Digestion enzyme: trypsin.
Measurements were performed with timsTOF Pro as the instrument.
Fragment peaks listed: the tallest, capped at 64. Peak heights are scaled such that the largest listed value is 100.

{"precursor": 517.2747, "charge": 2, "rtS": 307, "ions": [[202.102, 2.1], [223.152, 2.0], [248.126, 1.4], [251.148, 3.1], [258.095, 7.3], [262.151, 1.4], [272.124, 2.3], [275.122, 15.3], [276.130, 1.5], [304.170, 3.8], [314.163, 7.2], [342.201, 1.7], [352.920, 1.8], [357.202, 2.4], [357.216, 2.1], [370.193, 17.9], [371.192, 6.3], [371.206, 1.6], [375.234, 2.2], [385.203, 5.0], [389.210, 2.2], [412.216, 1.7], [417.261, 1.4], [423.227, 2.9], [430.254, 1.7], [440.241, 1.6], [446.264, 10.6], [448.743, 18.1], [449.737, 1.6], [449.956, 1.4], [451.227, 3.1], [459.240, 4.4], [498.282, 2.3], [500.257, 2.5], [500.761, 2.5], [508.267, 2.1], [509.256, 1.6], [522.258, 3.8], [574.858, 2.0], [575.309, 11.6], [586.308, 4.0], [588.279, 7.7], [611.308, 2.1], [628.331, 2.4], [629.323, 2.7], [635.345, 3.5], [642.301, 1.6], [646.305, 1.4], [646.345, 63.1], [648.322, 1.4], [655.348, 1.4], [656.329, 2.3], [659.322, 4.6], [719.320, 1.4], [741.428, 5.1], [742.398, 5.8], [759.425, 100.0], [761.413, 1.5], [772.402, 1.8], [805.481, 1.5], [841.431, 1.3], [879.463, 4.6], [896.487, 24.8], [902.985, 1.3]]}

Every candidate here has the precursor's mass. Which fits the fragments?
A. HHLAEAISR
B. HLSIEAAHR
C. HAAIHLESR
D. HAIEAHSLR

The answer is HHLAEAISR, option A. Matched b and y ions by option: 13 for A, 3 for B, 4 for C and 6 for D.

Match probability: 0.99
Annotated peaks: 223.152 = int. HL-CO | 251.148 = int. HL | 262.151 = y2 | 275.122 = b2 | 357.216 = y3-H2O | 370.193 = b3-H2O | 371.206 = y7-H2O 2+ | 375.234 = y3 | 385.203 = int. LAEA | 440.241 = y8-NH3 2+ | 446.264 = y4 | 448.743 = y8 2+ | 451.227 = int. HLAE | 459.240 = b4 | 508.267 = parent-H2O 2+ | 575.309 = y5 | 588.279 = b5 | 628.331 = y6-H2O | 629.323 = y6-NH3 | 646.345 = y6 | 659.322 = b6 | 741.428 = y7-H2O | 742.398 = y7-NH3 | 759.425 = y7 | 772.402 = b7 | 841.431 = b8-H2O | 879.463 = y8-NH3 | 896.487 = y8